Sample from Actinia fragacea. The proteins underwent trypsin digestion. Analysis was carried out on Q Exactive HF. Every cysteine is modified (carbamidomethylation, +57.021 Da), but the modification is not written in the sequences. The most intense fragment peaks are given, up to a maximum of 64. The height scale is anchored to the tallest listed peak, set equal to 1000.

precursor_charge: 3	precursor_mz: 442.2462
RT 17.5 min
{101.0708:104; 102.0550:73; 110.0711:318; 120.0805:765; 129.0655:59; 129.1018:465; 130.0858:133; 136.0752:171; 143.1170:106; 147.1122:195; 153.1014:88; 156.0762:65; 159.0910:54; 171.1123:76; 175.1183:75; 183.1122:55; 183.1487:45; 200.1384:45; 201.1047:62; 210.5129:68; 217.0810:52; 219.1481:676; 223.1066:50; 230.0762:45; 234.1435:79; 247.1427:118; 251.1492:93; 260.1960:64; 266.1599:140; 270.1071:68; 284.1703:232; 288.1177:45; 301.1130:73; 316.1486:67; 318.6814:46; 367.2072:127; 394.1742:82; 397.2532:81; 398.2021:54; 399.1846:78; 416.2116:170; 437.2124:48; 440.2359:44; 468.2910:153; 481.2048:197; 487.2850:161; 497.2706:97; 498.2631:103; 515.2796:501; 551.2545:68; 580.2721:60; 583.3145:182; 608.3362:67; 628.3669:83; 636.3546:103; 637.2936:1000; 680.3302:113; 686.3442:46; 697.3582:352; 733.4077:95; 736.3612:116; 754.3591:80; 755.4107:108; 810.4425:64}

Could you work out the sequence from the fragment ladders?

For the precursor at m/z 442.2462 in charge state 3+, the neutral mass is 1323.717 Da.

Starting from water plus a proton (19.018), the y series reads from the C-terminus:
y1 147.1122: +128.0944 = K
y2 284.1703: +137.0581 = H
y3 397.2532: +113.0829 = L/I
y4 468.2910: +71.0378 = A
y5 583.3145: +115.0235 = D
y6 697.3582: +114.0437 = N
y7 810.4425: +113.0843 = L/I
From the last y ion to the whole peptide (MH+): 514.28 = a stretch of undetermined residues

Reading the b ions from the N-terminus, with a proton (1.007) as the start:
b2 200.1384: +199.1311 = a gap consistent with A + K
b4 416.2116: +216.0732 = a gap consistent with D + T, or E + S
b5 515.2796: +99.0680 = V
b6 628.3669: +113.0873 = L/I

The steps fix (199.1311 Da)(216.0732 Da)VLNDALHK, where a mass stands for residues that they leave open. L = Leu or Ile.

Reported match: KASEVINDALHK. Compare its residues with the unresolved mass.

199.1311: KA, 199.132 by calculation
216.0732: SE, 216.075 by calculation
Calculated mass 1323.715 Da; observed 1323.717 Da.

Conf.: 99%
Marked peaks: {"515.2796": "b5", "129.1018": "y1-18", "697.3582": "y6", "110.0711": "imm(H)", "284.1703": "y2", "147.1122": "y1", "583.3145": "y5", "416.2116": "b4", "487.2850": "a5", "468.2910": "y4", "266.1599": "y2-18", "130.0858": "y1-17", "680.3302": "y6-17", "497.2706": "b5-18", "628.3669": "b6", "397.2532": "y3", "399.1846": "b4-17", "301.1130": "int. NDA", "102.0550": "imm(E)", "270.1071": "int. ASE-18", "316.1486": "int. SEV", "810.4425": "y7", "183.1122": "b2-17", "398.2021": "b4-18", "437.2124": "int. DALH", "288.1177": "int. ASE", "200.1384": "b2"}